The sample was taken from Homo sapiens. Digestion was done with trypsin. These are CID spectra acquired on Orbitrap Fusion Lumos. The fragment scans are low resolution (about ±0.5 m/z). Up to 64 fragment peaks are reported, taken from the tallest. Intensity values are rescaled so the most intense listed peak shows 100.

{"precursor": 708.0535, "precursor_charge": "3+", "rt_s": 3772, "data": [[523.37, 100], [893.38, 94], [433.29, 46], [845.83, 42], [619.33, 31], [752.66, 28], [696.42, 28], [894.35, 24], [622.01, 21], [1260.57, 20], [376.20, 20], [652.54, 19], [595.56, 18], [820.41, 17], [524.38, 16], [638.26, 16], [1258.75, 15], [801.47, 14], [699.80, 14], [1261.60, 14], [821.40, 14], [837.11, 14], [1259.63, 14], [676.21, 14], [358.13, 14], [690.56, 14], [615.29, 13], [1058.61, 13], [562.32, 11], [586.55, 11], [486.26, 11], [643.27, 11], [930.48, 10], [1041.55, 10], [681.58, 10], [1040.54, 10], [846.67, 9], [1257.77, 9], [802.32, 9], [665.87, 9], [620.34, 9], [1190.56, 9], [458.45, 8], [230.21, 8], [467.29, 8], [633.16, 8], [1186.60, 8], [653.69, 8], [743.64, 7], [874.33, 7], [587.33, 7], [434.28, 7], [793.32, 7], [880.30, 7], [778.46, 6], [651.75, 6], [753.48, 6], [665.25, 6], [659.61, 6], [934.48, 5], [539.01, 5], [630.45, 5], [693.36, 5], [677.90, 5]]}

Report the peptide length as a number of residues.
20 residues long.

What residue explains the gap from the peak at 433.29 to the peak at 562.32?
The match is glutamate (E): gap 129.03, residue mass 129.04.

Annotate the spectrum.
376.20 → y1 or b4-H2O
433.29 → y2
434.28 → y2 isotope
539.01 → b12(2+)
562.32 → y3
595.56 → b13(2+)
619.33 → y4
620.34 → y4 isotope
622.01 → y10(2+)
651.75 → b14(2+)
665.87 → y11(2+)
752.66 → b16(2+)
793.32 → b9
820.41 → y6
845.83 → b18(2+)
880.30 → b10
893.38 → y17(2+)
1058.61 → b12-H2O

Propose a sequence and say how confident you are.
{"AHQGTGAGISPVILNSGEGK[TMT6plex]": "secure, 99%"}

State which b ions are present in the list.
b9, b10, b12, b13, b14, b16 and b18.

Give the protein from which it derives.
mRNA-decapping enzyme 1B (DCP1B, Q8IZD4), residues 138 to 157.